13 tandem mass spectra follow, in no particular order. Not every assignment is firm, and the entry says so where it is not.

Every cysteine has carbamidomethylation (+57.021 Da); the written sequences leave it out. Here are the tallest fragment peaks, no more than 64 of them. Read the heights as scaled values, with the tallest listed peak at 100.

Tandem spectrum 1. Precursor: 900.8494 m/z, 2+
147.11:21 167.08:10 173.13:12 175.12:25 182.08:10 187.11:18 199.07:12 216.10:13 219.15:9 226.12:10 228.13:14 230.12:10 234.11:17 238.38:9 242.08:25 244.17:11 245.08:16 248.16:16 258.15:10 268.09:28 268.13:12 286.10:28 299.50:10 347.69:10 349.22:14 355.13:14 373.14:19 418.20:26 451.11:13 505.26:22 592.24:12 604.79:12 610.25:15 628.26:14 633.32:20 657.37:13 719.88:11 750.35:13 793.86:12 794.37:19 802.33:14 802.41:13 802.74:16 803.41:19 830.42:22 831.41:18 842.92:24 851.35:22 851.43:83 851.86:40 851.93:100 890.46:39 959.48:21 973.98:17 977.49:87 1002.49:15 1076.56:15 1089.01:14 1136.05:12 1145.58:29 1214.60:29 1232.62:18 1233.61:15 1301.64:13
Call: S[+79.9663]TDSSS[+79.9663]VSGSLQQETK
Estimated probability: 50%
Other candidates: ST[+79.9663]DSSS[+79.9663]VSGSLQQETK (15%); S[+79.9663]TDSS[+79.9663]SVSGSLQQETK (10%); STDS[+79.9663]SS[+79.9663]VSGSLQQETK (10%)
These differ only in where the modification sits.
Peak assignments, taking the likeliest candidate: 147.11 is y1; 248.16 is y2; 258.15 is int GSL; 286.10 is b3-H3PO4; 373.14 is b4-H3PO4; 505.26 is y4; 633.32 is y5; 851.86 is p-H3PO4++; 890.46 is y8; 959.48 is y9-H2O; 977.49 is y9; 1076.56 is y10; 1145.58 is y11-H3PO4; 1232.62 is y12-H3PO4; 1233.61 is y12-H3PO4 isotope

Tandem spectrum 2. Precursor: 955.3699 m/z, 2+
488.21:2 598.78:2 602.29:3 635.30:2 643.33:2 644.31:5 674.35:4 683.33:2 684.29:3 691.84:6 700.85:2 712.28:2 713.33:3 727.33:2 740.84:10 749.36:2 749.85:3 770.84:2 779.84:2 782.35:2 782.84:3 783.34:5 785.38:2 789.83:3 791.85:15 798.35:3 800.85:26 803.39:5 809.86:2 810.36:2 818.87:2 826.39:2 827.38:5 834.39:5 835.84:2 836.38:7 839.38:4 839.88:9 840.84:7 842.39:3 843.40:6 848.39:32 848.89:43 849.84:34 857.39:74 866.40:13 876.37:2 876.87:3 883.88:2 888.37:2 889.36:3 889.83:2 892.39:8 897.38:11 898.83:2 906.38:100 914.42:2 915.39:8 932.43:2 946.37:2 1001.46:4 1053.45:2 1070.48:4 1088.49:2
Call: SEDRRS[+79.9663]S[+79.9663]EEREAGEI
Estimated probability: 90%
Other candidates: S[+79.9663]EDRRSS[+79.9663]EEREAGEI (5%)
These differ only in where the modification sits.
Calculated mass: 1908.7252 Da | Backbone bonds with an ion: 6 of 14
Peak assignments, taking the likeliest candidate: 488.21 is b4; 644.31 is b5; 674.35 is y6; 712.28 is b11-H3PO4++; 713.33 is b6-H3PO4; 740.84 is y12-H3PO4++; 785.38 is y7-H2O; 789.83 is y12++; 798.35 is y13-H3PO4++; 803.39 is y7; 840.84 is b14-H3PO4++; 906.38 is p-H3PO4++; 914.42 is y8-H2O; 932.43 is y8; 946.37 is p-H2O++; 1001.46 is y9-H3PO4

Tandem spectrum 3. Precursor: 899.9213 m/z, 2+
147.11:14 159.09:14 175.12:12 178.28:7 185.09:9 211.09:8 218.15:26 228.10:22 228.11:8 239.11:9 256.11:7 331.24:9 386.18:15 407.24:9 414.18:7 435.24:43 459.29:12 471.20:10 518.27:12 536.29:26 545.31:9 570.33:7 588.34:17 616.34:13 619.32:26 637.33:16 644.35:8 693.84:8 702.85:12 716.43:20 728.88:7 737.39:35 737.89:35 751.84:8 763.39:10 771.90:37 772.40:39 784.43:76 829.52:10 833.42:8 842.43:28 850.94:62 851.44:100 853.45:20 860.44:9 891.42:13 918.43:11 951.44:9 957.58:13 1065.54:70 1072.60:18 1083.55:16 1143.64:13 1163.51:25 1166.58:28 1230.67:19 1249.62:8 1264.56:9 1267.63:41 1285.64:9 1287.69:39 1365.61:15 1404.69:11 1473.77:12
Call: SAS[+79.9663]WGSADQLKEQIAK
Estimated probability: 70%
Other candidates: S[+79.9663]ASWGSADQLKEQIAK (30%)
These differ only in where the modification sits.
Peak assignments, taking the likeliest candidate: 147.11 is y1; 159.09 is imm. W; 218.15 is y2; 228.10 is b3-H3PO4; 331.24 is y3; 414.18 is b4-H3PO4; 459.29 is y4; 471.20 is b5-H3PO4; 570.33 is y5-H2O; 588.34 is y5; 644.35 is y12++; 716.43 is y6; 728.88 is y13-NH3++; 737.39 is y13++; 737.89 is y13++ isotope; 771.90 is y14-H3PO4++; 772.40 is y14-H3PO4++ isotope; 829.52 is y7; 850.94 is p-H3PO4++; 851.44 is p-H3PO4++ isotope; 891.42 is p-NH3++; 957.58 is y8; 1072.60 is y9; 1143.64 is y10; 1230.67 is y11; 1287.69 is y12; 1473.77 is y13

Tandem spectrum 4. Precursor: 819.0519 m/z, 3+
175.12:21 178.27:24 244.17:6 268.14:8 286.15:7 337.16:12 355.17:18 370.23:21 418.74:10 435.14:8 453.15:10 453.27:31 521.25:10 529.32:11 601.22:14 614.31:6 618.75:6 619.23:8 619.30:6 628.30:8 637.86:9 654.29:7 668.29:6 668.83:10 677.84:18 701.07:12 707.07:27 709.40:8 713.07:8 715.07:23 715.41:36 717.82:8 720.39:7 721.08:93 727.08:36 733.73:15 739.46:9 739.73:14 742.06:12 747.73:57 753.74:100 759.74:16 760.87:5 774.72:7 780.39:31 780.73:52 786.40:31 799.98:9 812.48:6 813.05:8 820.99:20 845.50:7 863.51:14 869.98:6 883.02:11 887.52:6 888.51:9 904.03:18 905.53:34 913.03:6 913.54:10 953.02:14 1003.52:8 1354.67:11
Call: none found

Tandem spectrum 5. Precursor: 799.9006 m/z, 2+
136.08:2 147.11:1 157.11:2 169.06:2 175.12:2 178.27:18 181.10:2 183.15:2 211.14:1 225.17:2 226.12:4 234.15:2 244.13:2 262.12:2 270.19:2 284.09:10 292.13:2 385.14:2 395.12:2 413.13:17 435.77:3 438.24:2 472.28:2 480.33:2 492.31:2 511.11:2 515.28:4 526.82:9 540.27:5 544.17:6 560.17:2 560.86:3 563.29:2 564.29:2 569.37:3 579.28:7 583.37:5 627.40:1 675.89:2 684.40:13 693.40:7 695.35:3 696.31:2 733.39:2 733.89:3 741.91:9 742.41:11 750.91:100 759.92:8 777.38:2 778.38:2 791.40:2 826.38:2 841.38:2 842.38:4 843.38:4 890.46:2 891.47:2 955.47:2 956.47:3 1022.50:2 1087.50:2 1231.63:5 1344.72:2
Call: RLPIFSRLS[+79.9663]ISDD
Estimated probability: 95%
Calculated mass: 1597.7865 Da | Backbone bonds with an ion: 6 of 12
Peak assignments: 183.15 is int LP-CO; 211.14 is int LP; 270.19 is b2; 435.77 is b7++; 480.33 is b4; 492.31 is b8++; 526.82 is b9-H3PO4++; 583.37 is b10-H3PO4++; 627.40 is b5; 684.40 is b12-H3PO4++; 733.39 is b12++; 733.89 is b12++ isotope; 750.91 is p-H3PO4++; 791.40 is p-NH3++; 1231.63 is y11-H3PO4; 1344.72 is y12-H3PO4

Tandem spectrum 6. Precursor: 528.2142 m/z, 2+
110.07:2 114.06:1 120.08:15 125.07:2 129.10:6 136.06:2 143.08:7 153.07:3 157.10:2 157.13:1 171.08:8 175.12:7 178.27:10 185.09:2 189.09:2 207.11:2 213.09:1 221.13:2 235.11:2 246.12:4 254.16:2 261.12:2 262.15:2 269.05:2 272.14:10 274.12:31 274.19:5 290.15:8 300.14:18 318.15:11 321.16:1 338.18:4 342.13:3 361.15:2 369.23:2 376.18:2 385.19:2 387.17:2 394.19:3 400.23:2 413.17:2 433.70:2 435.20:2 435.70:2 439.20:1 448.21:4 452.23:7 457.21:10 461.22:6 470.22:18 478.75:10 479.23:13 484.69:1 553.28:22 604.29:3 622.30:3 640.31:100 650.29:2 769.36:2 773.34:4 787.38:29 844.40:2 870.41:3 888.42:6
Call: S[+79.9663]TFSTNYR
Estimated probability: 95%
Other candidates: ST[+79.9663]FSTNYR (5%)
These differ only in where the modification sits.
Calculated mass: 1054.4121 Da | Backbone bonds with an ion: 7 of 7
Peak assignments, taking the likeliest candidate: 120.08 is imm. F; 171.08 is b2-H3PO4; 175.12 is y1; 189.09 is int ST; 207.11 is int FS-CO; 235.11 is int FS; 269.05 is b2; 318.15 is b3-H3PO4; 321.16 is y2-NH3; 338.18 is y2; 385.19 is y6-H2O++; 394.19 is y6++; 435.20 is y3-NH3; 452.23 is y3; 479.23 is p-H3PO4++; 553.28 is y4; 622.30 is y5-H2O; 640.31 is y5; 769.36 is y6-H2O; 787.38 is y6; 870.41 is y7-H2O; 888.42 is y7

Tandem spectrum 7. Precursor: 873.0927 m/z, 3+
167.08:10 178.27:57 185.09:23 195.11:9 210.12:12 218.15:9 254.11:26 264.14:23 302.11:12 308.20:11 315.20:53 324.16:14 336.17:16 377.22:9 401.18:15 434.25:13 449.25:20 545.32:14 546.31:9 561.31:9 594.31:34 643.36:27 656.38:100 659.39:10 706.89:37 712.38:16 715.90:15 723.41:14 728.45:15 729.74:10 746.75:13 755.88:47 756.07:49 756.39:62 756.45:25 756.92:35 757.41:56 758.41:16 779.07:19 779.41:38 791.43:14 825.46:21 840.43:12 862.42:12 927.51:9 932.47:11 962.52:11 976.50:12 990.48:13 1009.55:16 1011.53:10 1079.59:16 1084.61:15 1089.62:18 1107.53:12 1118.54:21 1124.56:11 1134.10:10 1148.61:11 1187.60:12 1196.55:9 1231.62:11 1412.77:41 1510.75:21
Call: unidentified

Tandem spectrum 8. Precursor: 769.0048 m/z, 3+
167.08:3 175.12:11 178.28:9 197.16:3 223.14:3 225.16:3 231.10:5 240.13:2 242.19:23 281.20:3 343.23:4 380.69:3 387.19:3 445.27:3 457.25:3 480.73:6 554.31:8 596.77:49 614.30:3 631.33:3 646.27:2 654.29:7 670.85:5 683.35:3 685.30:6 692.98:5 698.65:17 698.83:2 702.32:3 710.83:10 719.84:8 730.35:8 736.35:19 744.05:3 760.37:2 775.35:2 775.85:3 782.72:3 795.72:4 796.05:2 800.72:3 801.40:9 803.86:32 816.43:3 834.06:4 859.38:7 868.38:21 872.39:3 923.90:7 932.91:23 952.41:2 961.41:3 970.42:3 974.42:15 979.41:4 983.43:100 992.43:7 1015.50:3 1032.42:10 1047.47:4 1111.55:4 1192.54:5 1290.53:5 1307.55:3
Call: LKTEEGEIDYS[+79.9663]AEEGENRR
Estimated probability: 99%
Calculated mass: 2303.9907 Da | Backbone bonds with an ion: 8 of 18
Peak assignments: 175.12 is y1; 223.14 is y3++; 225.16 is b2-NH3; 231.10 is int TE; 242.19 is b2; 343.23 is b3; 380.69 is y6++; 445.27 is y3; 480.73 is y8++; 596.77 is y10-H3PO4++; 614.30 is y5-NH3; 631.33 is y5; 654.29 is y11-H3PO4++; 710.83 is y12-H3PO4++; 736.35 is p-H3PO4+++; 760.37 is y6; 775.35 is y13-H3PO4++; 775.85 is y13-H3PO4++ isotope; 803.86 is y14-H3PO4++; 868.38 is y15-H3PO4++; 872.39 is y7-NH3; 932.91 is y16-H3PO4++; 983.43 is y17-H3PO4++; 1015.50 is b9; 1032.42 is y17++; 1047.47 is y18-H3PO4++; 1192.54 is y10-H3PO4; 1307.55 is y11-H3PO4

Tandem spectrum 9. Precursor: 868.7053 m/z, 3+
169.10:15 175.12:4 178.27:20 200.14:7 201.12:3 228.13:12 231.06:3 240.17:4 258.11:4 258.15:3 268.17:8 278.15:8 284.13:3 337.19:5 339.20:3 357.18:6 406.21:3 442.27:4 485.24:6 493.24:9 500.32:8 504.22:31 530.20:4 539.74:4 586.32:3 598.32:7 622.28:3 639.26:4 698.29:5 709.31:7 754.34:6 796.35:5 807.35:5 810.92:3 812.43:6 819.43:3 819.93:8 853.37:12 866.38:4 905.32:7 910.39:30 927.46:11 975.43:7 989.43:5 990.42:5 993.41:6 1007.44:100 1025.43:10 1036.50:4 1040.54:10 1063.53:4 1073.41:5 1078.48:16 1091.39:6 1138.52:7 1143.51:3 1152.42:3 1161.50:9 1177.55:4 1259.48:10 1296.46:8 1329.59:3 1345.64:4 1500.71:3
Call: GEPPT[+79.9663]PPS[+79.9663]PAPAPAVAPGGSSESSSGR
Estimated probability: 99%
Calculated mass: 2603.0942 Da | Backbone bonds with an ion: 14 of 26
Peak assignments: 169.10 is int PA; 175.12 is y1; 268.17 is int PAV; 284.13 is b3; 337.19 is int PAPA; 339.20 is int APAV; 406.21 is y4; 493.24 is y5; 504.22 is y11++; 530.20 is int PPS[+79.9663]PA; 539.74 is y12++; 622.28 is y6; 709.31 is y7; 796.35 is y8; 853.37 is y9; 910.39 is y10; 989.43 is y11-H2O; 990.42 is y11-NH3; 993.41 is b10-H3PO4; 1007.44 is y11; 1078.48 is y12; 1091.39 is b10; 1161.50 is b12-H3PO4; 1177.55 is y13; 1259.48 is b12; 1329.59 is b14-H3PO4; 1345.64 is y15

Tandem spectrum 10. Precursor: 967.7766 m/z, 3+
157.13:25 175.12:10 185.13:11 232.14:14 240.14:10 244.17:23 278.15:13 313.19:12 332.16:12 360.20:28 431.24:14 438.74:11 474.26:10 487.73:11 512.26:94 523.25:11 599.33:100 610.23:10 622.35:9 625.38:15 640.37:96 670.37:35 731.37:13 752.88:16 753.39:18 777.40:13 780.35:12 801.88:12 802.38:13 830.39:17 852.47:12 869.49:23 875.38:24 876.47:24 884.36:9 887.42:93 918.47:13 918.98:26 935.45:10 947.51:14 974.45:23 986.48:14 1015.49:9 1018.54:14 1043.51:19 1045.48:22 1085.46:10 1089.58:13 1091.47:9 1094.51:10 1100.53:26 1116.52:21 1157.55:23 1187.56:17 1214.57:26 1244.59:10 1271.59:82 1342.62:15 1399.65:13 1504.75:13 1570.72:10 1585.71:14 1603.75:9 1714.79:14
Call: RSAAGS[+79.9663]PPAVAAAGSGNGAGGGGGVGCAPAAGAGR
Estimated probability: 80%
Other candidates: RS[+79.9663]AAGSPPAVAAAGSGNGAGGGGGVGCAPAAGAGR (20%)
These differ only in where the modification sits.
Peak assignments, taking the likeliest candidate: 175.12 is y1; 232.14 is y2; 240.14 is int APA; 313.19 is int AVAA; 360.20 is y4; 431.24 is y5; 438.74 is b10-H3PO4++; 474.26 is b11-H3PO4++; 487.73 is b10++; 512.26 is b6-H3PO4; 523.25 is b11++; 599.33 is y7; 610.23 is b6; 670.37 is y8; 731.37 is b18-H3PO4++; 777.40 is b9-H3PO4; 780.35 is b18++; 830.39 is y9; 875.38 is b9; 876.47 is b10-H3PO4; 887.42 is y10; 947.51 is b11-H3PO4; 974.45 is b10; 986.48 is y11; 1018.54 is b12-H3PO4; 1043.51 is y12; 1045.48 is b11; 1089.58 is b13-H3PO4; 1100.53 is y13; 1116.52 is b12; 1157.55 is y14; 1187.56 is b13; 1214.57 is y15; 1244.59 is b14; 1271.59 is y16; 1342.62 is y17; 1399.65 is y18; 1570.72 is y20

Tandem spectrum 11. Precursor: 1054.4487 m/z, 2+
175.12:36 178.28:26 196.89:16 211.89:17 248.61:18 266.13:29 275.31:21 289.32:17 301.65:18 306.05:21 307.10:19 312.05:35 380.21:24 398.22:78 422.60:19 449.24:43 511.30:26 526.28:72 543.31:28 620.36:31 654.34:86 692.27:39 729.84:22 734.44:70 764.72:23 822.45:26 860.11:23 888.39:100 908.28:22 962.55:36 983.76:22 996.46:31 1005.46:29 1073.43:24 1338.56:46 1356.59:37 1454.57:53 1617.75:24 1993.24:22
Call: unknown

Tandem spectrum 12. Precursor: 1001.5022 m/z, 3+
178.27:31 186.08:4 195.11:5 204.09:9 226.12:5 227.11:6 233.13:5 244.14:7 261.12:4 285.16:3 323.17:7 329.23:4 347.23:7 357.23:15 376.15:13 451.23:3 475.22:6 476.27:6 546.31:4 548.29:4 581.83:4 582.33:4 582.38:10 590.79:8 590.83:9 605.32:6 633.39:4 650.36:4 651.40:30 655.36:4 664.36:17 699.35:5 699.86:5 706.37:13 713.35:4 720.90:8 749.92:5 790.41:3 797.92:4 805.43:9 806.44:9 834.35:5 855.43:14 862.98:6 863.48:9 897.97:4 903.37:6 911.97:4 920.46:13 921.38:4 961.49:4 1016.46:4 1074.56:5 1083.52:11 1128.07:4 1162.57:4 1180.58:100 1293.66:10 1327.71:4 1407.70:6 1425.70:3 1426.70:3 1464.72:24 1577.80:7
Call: SRLPKS[+79.9663]PPYTAFLGNLPYDVTEESIK
Estimated probability: 90%
Other candidates: SRLPKSPPYT[+79.9663]AFLGNLPYDVTEESIK (5%)
These differ only in where the modification sits.
Calculated mass: 3001.4838 Da | Backbone bonds with an ion: 15 of 25
Peak assignments, taking the likeliest candidate: 195.11 is int PP; 227.11 is b2-NH3; 233.13 is int PY-CO; 244.14 is b2; 261.12 is int PY; 285.16 is int LGN; 329.23 is a3; 347.23 is y3; 357.23 is b3; 376.15 is int PYD; 475.22 is int PYDV; 476.27 is y4; 582.38 is b5; 590.79 is y10++; 590.83 is b11-H3PO4++; 605.32 is y5; 651.40 is b6-H3PO4; 664.36 is b12-H3PO4++; 706.37 is y6; 713.35 is b12++; 720.90 is b13-H3PO4++; 805.43 is y7; 806.44 is b15-H3PO4++; 855.43 is b15++; 862.98 is b16-H3PO4++; 863.48 is b16-H3PO4++ isotope; 911.97 is b16++; 920.46 is y8; 1083.52 is y9; 1162.57 is y10-H2O; 1180.58 is y10; 1293.66 is y11; 1327.71 is b12-H3PO4; 1407.70 is y12; 1425.70 is b12; 1426.70 is b12 isotope; 1464.72 is y13; 1577.80 is y14

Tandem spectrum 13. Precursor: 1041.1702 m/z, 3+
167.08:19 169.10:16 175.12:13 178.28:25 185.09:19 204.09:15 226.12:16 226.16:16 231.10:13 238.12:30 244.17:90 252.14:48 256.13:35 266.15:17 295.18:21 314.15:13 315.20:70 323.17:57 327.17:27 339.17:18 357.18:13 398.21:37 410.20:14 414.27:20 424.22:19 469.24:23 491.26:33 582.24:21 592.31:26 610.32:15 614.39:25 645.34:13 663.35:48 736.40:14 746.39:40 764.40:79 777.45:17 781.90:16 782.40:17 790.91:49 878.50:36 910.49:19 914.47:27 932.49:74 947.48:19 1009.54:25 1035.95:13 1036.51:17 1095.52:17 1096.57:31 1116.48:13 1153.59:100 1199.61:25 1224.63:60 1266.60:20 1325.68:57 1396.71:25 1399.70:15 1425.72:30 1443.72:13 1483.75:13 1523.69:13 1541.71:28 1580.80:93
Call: GPPAPATATPAPTS[+79.9663]PFPSATAGSMTYSLVAPK
Estimated probability: 95%
Calculated mass: 3120.4879 Da | Backbone bonds with an ion: 21 of 31
Peak assignments: 167.08 is int PS-H2O; 169.10 is int PA; 185.09 is int PS; 226.16 is y2-H2O; 238.12 is int PSA-H2O; 244.17 is y2; 252.14 is b3; 256.13 is int PSA; 266.15 is int PPA; 295.18 is a4; 315.20 is y3; 323.17 is b4; 357.18 is int PSAT; 414.27 is y4; 491.26 is b6; 592.31 is b7; 614.39 is y6; 645.34 is b8-H2O; 663.35 is b8; 736.40 is a9; 746.39 is b9-H2O; 764.40 is b9; 777.45 is y7; 781.90 is y16-H2O++; 782.40 is y16-NH3++; 790.91 is y16++; 878.50 is y8; 914.47 is b11-H2O; 932.49 is b11; 947.48 is y19-H3PO4++; 1009.54 is y9; 1095.52 is y21++; 1096.57 is y10; 1153.59 is y11; 1199.61 is b14-H3PO4; 1224.63 is y12; 1325.68 is y13; 1396.71 is y14; 1443.72 is b16-H3PO4; 1483.75 is y15; 1523.69 is b16-H2O; 1541.71 is b16; 1580.80 is y16

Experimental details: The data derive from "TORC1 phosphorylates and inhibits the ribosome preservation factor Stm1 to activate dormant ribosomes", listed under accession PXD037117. Species listed for the study: Saccharomyces cerevisiae and Homo sapiens. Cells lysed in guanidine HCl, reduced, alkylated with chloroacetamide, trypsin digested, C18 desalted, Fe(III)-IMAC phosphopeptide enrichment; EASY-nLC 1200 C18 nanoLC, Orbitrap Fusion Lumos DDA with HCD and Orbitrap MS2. The instrument was Orbitrap Fusion Lumos.